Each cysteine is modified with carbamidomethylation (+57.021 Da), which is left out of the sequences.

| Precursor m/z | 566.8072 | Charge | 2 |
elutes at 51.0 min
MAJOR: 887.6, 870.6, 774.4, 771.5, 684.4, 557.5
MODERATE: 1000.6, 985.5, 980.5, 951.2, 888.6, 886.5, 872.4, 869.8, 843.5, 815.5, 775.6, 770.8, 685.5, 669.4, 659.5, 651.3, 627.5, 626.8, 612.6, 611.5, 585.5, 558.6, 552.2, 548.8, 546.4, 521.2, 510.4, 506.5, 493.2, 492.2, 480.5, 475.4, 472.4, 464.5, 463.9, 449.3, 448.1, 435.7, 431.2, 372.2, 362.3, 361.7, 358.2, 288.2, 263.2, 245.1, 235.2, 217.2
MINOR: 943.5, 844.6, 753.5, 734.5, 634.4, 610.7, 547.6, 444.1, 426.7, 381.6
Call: FDVSGYPTIK(+6)
How sure: possible, 45%
Competing matches: FDVSGYPTLK(+6), possible, 45%
The sequence fits with Ile and with Leu.
Precursor neutral mass: 1131.600 Da
Matched peaks for the leading candidate:
m/z 464.5: y4
m/z 627.5: y5
m/z 684.4: y6
m/z 771.5: y7
m/z 870.6: y8
m/z 985.5: y9
m/z 263.2: b2
m/z 362.3: b3
m/z 449.3: b4
m/z 506.5: b5
m/z 669.4: b6
m/z 980.5: b9
m/z 753.5: y7-H2O
m/z 245.1: b2-H2O
m/z 431.2: b4-H2O
m/z 651.3: b6-H2O
m/z 235.2: a2
m/z 557.5: parent-H2O++
m/z 685.5: y6 isotope

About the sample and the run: The sample analysed here came from Mus musculus. The sample: strain: TtT/GF; material: cultured cells; silac mix: vehicle (light) and TGFβ (heavy); fraction: fraction 10. Protein digestion was performed with trypsin. Data were collected on LTQ Orbitrap. Fragment m/z values are accurate only to about 0.5.